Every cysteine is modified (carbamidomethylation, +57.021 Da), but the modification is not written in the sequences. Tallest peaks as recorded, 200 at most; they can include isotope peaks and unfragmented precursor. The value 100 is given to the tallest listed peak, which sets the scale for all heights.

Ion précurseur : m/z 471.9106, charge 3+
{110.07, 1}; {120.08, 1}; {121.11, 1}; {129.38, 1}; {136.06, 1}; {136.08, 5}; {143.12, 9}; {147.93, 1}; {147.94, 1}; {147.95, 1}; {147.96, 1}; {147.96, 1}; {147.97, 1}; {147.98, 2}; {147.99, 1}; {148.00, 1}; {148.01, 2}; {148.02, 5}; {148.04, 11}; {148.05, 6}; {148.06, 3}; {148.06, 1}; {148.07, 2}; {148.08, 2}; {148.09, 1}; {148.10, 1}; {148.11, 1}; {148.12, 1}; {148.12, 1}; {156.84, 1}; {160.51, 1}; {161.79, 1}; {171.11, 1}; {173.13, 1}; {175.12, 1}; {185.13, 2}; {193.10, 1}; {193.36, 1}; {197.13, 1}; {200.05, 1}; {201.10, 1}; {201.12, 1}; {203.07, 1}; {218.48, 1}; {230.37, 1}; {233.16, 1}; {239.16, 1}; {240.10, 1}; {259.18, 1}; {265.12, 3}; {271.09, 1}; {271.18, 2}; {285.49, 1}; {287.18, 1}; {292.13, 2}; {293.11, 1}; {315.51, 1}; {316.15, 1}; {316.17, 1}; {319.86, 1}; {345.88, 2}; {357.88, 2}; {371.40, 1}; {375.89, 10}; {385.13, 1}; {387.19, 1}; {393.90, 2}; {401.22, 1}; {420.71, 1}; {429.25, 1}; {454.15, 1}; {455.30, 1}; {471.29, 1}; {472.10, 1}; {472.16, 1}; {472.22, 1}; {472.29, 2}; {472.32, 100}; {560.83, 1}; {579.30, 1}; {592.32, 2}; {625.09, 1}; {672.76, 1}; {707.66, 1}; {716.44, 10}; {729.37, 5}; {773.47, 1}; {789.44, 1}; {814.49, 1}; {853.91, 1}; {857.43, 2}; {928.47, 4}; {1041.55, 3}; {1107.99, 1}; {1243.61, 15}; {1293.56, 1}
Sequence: GISDLAQHYLMR(+10) (almost certain, 99%)
Modifications: a heavy SILAC label on R12
Chemical formula: C55[13C]6H98N14[15N]4O18S
Calculated mass: 1412.7110 Da
Precursor error: -0.7 ppm
Explained intensity: 20%
Backbone bonds with an ion: 9 of 11
From protein: T-complex protein 1 subunit gamma (CCT3, P49368)
Protein positions: 295-306
Organism: Homo sapiens
Observed mass: 1412.710 Da
Labelled peaks: y10 = 1243.61; a2 = 143.12; imm(Y) = 136.08; y5 = 729.37; y7 = 928.47; y8 = 1041.55; y6 = 857.43; y1 = 185.13; y4 = 592.32; b2 = 171.11; int ISD = 316.15; y3 = 429.25; int SDLA = 387.19; y2 = 316.17; y6-NH3++ = 420.71; imm(H) = 110.07

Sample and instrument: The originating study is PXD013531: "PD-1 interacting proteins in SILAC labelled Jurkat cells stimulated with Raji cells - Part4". The origin of the sample is Homo sapiens. The proteins were cleaved with trypsin. Analysis was carried out on Orbitrap Fusion Lumos. These are deconvoluted peaks, so an ion of higher charge, the precursor included, can appear at its 1+ m/z.